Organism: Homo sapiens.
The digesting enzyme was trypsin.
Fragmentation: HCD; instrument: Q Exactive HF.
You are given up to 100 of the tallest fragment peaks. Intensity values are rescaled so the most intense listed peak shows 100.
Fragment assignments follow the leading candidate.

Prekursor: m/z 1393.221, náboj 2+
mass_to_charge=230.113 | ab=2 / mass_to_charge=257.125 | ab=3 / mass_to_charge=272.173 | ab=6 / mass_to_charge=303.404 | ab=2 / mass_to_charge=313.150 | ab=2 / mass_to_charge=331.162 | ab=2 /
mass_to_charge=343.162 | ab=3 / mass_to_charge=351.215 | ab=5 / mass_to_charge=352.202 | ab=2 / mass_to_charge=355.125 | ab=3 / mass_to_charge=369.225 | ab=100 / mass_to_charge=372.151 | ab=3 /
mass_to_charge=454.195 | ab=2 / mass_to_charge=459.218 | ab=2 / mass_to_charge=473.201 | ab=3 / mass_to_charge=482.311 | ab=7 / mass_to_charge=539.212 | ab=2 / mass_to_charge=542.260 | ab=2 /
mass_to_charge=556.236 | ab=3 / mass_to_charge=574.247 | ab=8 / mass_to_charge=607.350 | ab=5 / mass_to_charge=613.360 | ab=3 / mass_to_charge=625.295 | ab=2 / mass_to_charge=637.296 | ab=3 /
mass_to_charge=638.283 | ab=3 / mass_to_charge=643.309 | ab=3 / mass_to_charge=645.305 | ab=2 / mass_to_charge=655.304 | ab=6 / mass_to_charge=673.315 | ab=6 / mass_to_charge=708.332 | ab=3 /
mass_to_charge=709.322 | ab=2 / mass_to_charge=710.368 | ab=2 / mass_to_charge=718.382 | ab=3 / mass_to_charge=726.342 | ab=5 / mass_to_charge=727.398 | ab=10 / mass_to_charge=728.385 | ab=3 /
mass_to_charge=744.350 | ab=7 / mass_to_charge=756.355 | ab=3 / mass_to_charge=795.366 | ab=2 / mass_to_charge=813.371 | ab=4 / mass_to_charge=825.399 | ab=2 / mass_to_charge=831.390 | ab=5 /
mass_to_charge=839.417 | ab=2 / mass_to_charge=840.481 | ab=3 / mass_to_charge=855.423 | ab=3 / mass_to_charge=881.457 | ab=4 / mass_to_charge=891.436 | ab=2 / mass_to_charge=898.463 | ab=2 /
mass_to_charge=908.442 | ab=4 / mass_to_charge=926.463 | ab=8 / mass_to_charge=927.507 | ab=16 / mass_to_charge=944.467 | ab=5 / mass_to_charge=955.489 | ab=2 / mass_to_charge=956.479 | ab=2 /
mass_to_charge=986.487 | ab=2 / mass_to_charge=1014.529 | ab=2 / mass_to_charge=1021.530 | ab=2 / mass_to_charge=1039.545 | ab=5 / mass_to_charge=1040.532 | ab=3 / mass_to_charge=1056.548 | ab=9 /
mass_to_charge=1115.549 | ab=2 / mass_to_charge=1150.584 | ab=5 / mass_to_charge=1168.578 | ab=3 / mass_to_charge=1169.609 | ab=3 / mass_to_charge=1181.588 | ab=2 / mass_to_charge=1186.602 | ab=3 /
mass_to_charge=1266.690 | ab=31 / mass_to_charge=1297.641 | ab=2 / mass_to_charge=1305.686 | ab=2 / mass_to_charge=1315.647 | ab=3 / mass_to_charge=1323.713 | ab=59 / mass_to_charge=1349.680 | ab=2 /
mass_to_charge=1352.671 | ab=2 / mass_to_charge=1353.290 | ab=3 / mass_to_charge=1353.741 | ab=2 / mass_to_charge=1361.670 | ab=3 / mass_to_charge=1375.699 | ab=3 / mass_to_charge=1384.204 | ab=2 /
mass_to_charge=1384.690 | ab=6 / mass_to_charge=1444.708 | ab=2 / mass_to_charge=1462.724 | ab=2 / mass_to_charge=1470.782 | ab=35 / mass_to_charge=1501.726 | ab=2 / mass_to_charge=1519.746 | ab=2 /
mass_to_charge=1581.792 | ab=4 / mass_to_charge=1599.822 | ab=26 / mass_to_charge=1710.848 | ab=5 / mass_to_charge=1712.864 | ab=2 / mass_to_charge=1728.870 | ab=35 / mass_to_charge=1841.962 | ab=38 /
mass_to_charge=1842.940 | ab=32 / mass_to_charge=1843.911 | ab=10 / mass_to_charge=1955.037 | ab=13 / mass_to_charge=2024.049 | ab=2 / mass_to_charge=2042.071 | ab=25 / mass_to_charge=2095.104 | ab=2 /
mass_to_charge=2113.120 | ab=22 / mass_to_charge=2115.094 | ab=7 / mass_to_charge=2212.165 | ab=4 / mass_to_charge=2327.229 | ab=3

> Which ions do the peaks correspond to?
{"y2 +PR": 272.173, "y3 +P": 369.225, "y4 +I": 482.311, "y5 +M": 613.360, "y6 +N": 727.398, "y7 +I": 840.481, "y8 +S": 927.507, "y9 +E": 1056.548, "y11 +PI": 1266.690, "y12 +G": 1323.713, "y13 +F": 1470.782, "y14 +E": 1599.822, "y15 +E": 1728.870, "y16 +L": 1841.962, "y17 +L": 1955.037, "y18 +S": 2042.071, "y18^2+": 1021.530, "y19 +A": 2113.120, "y20 +V": 2212.165, "y21 +D": 2327.229, "b3 +TTQ": 331.162, "b4 +Q": 459.218, "b5 +D": 574.247, "b6 +V": 673.315, "b7 +A": 744.350, "b8 +S": 831.390, "b9 +L": 944.467, "b11 +LE": 1186.602, "b12 +E": 1315.647, "b13 +F": 1462.724, "b14 +G": 1519.746, "y3-H2O": 351.215, "y3-NH3": 352.202, "y6-NH3": 710.368, "y12-H2O": 1305.686, "y14-H2O": 1581.792, "y15-H2O": 1710.848, "y18-H2O": 2024.049, "y19-H2O": 2095.104, "b3-H2O": 313.150, "b5-H2O": 556.236, "b6-H2O": 655.304, "b7-H2O": 726.342, "b8-H2O": 813.371, "b9-H2O": 926.463, "b10-H2O": 1039.545, "b10-NH3": 1040.532, "b11-H2O": 1168.578, "b12-H2O": 1297.641, "b13-H2O": 1444.708, "b14-H2O": 1501.726, "b16-NH3": 1712.864, "p-H2O^2+": 1384.204, "p-NH3^2+": 1384.690, "internal TQ": 230.113, "internal QQ": 257.125, "internal QDV": 343.162, "internal QQD": 372.151, "internal TQQD": 473.201}

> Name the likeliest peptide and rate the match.
1. TTQQDVASLLEEFGPIESINMIPPR | 0.99

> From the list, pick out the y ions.
y2, y3, y4, y5, y6, y7, y8, y9, y11, y12, y13, y14, y15, y16, y17, y18, y19, y20 and y21.